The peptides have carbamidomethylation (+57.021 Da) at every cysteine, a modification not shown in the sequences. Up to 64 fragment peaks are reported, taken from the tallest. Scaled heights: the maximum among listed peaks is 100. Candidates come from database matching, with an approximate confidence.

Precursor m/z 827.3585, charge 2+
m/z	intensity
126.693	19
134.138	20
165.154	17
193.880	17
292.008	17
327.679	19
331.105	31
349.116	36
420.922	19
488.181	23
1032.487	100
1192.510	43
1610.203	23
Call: TCSICPAGSYGNPNR
Confidence: tentative, 60%
Fragment ions:
126.693	19	n/a
134.138	20	n/a
165.154	17	n/a
193.880	17	n/a
292.008	17	n/a
327.679	19	n/a
331.105	31	b3-H2O
349.116	36	b3
420.922	19	n/a
488.181	23	n/a
1032.487	100	y10
1192.510	43	y11
1610.203	23	n/a

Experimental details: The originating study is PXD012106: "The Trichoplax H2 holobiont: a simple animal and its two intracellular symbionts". This one is from Trichoplax sp. H2. Recorded for this sample: material: whole animals. Protease used: trypsin. Instrument used: Q Exactive. Fragmentation used: HCD.